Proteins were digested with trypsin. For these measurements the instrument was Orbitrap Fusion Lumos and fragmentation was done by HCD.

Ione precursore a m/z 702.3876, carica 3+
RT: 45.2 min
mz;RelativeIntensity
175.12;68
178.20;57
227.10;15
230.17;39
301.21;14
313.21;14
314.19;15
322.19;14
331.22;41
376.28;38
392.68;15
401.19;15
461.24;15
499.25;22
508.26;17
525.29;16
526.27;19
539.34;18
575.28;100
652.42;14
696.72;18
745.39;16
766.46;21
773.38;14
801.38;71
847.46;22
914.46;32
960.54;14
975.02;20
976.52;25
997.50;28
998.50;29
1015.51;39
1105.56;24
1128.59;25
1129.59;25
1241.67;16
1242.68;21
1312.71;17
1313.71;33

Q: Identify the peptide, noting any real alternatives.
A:
- (+229.16)-AC(+57.02)NPELTLIAHLPDRR, probability 0.99

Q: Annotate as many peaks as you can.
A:
175.12  y1
227.10  int. PE
230.17  cleaved tag
301.21  b1
313.21  y2-18
314.19  y2-17
322.19  int. IAH
331.22  y2
461.24  b2
525.29  y4-18
526.27  y4-17
575.28  b3
696.72  precursor-17^3
773.38  a5
801.38  b5
847.46  y7-17
914.46  b6
960.54  y8-17
997.50  b7-18
998.50  b7-18+i
1015.51  b7
1128.59  b8
1129.59  b8+i
1241.67  b9
1242.68  b9+i
1312.71  b10

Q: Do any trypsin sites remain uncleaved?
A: Count: 1. Location: after R15.